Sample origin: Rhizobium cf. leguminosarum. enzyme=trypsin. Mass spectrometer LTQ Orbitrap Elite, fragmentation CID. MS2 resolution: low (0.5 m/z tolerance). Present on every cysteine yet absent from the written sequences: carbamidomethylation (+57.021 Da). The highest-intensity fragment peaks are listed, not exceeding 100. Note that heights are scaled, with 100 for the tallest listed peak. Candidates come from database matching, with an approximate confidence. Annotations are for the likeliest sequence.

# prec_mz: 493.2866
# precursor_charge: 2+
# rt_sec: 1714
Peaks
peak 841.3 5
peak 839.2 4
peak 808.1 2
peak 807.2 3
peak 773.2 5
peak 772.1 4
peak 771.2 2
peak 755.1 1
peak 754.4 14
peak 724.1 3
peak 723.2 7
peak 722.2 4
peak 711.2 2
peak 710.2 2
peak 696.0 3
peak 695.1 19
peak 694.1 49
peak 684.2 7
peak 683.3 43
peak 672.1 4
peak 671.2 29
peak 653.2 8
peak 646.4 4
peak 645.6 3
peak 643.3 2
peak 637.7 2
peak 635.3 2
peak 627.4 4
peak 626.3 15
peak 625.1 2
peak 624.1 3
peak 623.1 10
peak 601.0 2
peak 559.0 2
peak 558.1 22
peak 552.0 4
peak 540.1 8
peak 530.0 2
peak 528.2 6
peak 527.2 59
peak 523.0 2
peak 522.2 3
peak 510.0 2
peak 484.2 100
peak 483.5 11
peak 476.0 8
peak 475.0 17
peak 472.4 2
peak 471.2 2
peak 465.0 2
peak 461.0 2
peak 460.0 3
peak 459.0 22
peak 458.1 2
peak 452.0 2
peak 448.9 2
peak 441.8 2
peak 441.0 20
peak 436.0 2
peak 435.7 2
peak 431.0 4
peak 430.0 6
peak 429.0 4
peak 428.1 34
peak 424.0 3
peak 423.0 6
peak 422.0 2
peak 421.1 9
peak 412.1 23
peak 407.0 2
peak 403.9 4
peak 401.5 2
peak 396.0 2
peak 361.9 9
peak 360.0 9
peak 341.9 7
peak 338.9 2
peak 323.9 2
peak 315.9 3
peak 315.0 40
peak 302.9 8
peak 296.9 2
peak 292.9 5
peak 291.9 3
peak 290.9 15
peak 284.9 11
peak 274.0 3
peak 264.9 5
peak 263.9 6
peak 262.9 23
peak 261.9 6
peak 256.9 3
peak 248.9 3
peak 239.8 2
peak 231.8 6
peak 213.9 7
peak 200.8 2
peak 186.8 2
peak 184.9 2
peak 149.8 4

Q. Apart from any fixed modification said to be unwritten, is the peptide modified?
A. No, none to report.

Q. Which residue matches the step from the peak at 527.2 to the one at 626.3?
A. Gap of 99.1 observed, consistent with residue mass 99.1 for valine (V).

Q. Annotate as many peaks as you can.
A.
mz,ion
315.0,y3
428.1,y4
527.2,y5
626.3,y6
683.3,y7
754.4,y8
841.3,y9
421.1,y9(2+)
231.8,b3
302.9,b4
360.0,b5
459.0,b6
558.1,b7
671.2,b8
839.2,b10
412.1,y9-H2O(2+)
213.9,b3-H2O
284.9,b4-H2O
441.0,b6-H2O
540.1,b7-H2O
653.2,b8-H2O
484.2,precursor-H2O(2+)
429.0,y4+i
441.8,b6-H2O+i
460.0,b6+i
528.2,y5+i
559.0,b7+i
627.4,y6+i
672.1,b8+i
684.2,y7+i

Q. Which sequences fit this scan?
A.
#1 SGSAGVVLPAK | 0.99

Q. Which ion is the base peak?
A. The identity of the m/z 484.2 peak is precursor-H2O(2+): the whole peptide after loss of water.

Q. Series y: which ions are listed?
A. y3, y4, y5, y6, y7, y8 and y9.

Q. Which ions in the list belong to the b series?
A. b3, b4, b5, b6, b7, b8 and b10.